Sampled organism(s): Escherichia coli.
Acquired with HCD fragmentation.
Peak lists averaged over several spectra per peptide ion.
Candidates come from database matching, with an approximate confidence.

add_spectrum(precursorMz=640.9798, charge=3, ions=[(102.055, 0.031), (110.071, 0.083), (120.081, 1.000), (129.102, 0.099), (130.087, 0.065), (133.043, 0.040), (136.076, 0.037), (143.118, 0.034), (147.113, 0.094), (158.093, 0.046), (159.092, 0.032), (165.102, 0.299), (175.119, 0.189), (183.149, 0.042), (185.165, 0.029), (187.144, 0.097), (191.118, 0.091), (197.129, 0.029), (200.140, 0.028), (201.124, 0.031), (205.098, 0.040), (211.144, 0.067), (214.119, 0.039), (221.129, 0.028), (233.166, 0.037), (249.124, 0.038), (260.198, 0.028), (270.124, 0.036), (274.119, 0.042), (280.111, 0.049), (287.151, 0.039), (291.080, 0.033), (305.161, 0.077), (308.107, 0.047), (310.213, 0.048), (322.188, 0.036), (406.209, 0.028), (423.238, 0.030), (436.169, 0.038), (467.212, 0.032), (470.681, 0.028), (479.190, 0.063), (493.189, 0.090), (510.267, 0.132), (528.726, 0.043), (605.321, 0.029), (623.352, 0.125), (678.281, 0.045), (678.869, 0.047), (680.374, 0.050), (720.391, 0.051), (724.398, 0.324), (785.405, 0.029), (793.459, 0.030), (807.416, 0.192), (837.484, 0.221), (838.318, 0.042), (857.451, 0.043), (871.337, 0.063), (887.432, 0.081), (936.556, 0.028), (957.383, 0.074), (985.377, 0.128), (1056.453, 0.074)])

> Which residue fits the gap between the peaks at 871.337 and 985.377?
The residue mass of asparagine (N) is 114.043, which matches the gap of 114.040.

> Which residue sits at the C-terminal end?
R (arginine).

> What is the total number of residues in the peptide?
Residue count: 17.

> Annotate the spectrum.
Imm-F (120.081), Imm-C(cam) (133.043), y1-NH3 (158.093), y1 (175.119), internal LS (201.124), internal NV (214.119), internal TF-CO (221.129), internal TF (249.124), a2 (280.111), y2-NH3 (305.161), b2 (308.107), y2 (322.188), y3-NH3 (406.209), y3 (423.238), b4 (436.169), y4 (510.267), y5 (623.352), y6 (724.398), y15++ (807.416), y7 (837.484), b8 (871.337), y16++ (887.432), y8 (936.556), a9 (957.383), b9 (985.377)

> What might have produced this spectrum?
FC[Carbamidomethyl]GAEGLNNVITLSTFR and a sodium ion in place of a proton (+21.982 Da), position not fixed by the fragments 0.99